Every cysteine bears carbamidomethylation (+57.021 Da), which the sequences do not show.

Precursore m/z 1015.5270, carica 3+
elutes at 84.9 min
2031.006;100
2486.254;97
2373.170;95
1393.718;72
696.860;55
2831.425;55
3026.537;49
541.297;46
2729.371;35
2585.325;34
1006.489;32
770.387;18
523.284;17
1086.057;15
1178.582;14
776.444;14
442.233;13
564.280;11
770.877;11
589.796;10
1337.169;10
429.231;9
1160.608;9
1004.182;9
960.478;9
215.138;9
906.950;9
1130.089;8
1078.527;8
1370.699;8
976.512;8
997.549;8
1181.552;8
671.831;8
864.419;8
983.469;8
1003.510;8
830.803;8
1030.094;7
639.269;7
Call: TLTGSVIDSGDGVTHVIPVAEGYVIGSCIK
Conf.: probable
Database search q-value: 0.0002
Measured neutral mass: 3043.559 Da
Order not shown by the fragments: T1-L2, G4-S5, D8-S9, G10-V16, P18-I25, G26-K30
What each peak is: 215.14 b2; 442.23 b5-H2O; 541.30 b6-H2O; 564.28 y5; 589.80 y11-H2O++; 696.86 y13++; 770.39 b16++; 1086.06 y21++; 1178.58 y11-H2O; 2373.17 y23; 2486.25 y24; 2585.33 y25; 2729.37 y27

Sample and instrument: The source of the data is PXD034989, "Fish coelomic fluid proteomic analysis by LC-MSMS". Digestion of the proteins employed trypsin. Tandem mass spectra were obtained on timsTOF Pro.